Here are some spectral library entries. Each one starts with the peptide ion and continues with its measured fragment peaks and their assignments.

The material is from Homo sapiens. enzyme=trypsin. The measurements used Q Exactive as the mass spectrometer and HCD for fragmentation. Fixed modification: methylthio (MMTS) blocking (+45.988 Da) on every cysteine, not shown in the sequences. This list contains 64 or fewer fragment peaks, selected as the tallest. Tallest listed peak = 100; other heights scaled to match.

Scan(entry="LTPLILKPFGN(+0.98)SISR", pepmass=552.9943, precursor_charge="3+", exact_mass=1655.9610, msms=[(878.433,100,"y8+"),(129.102,42),(211.144,36),(462.266,35,"y4+"),(183.149,35),(324.227,23,"int PLI"),(337.124,22),(267.120,20),(503.768,19,"y9++"),(187.143,17,"a2+"),(616.851,16,"y11++"),(481.948,15,"y13+++ isotope"),(323.145,15),(295.114,15),(634.317,15,"y6+"),(673.393,15,"y12++"),(242.186,14),(1006.530,13,"y9+"),(337.161,12),(227.175,12),(215.138,11,"b2+"),(199.180,11),(439.722,11,"y8++"),(309.129,11),(481.616,10,"y13+++"),(120.081,10,"imm. F"),(279.120,10),(325.162,9),(781.377,9,"y7+"),(560.311,9,"y10++"),(619.311,8),(355.068,8),(301.140,8),(261.159,8),(239.090,7),(142.122,7),(295.151,7),(309.166,7),(149.023,7),(239.126,7),(721.919,7,"y13++"),(281.135,7),(233.164,7),(293.136,6),(1119.616,6,"y10+"),(437.311,6,"int PLIL"),(297.128,5),(351.141,5),(577.291,4,"y5+"),(307.114,4),(365.155,4),(283.113,4),(309.200,4),(1120.604,4),(351.177,4),(265.103,4),(152.106,4),(555.311,3),(321.129,3),(281.100,3),(275.125,3),(253.141,3),(257.138,3),(311.143,3)])
Confidence in the match: almost certain, 99%

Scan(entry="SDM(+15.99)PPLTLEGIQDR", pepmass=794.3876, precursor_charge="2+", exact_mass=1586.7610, msms=[(619.841,100,"y11++"),(1238.676,49,"y11+"),(1141.623,37,"y10+"),(931.485,24,"y8+"),(762.389,18,"p-CH4SO++"),(830.438,16,"y7+"),(588.311,15,"y5+"),(350.102,12,"b3+"),(717.353,12,"y6+"),(571.314,10,"y10++"),(175.119,9,"y1+"),(1044.565,8,"y9+"),(753.380,5),(661.358,5,"y12-CH4SO++"),(332.090,4,"b3-H2O+"),(286.103,4,"b3-CH4SO+"),(418.206,4,"y3+"),(610.834,4,"y11-H2O++"),(1064.567,4),(263.070,3,"int DM(+15.99)"),(159.113,3),(1220.668,3,"y11-H2O+"),(308.197,3,"int PPL"),(183.150,3,"int PL-CO"),(693.360,3,"y12++"),(383.159,3,"b4-CH4SO+"),(562.311,3,"y10-H2O++"),(211.144,3,"int PL"),(651.368,3,"int PPLTLE"),(409.246,3,"int PPLT"),(217.101,2),(129.103,2),(519.025,2),(649.137,2),(212.139,1),(203.067,1,"b2+"),(801.451,1),(195.114,1,"int PP"),(833.999,1),(280.204,1),(658.851,1),(136.076,1),(166.053,1),(684.356,1,"y12-H2O++"),(202.082,1),(197.093,1),(657.290,1,"b6+"),(875.356,1),(447.155,1,"b4+"),(324.118,1),(684.844,1,"y12-NH3++"),(261.124,1)])
Confidence in the match: almost certain, 99%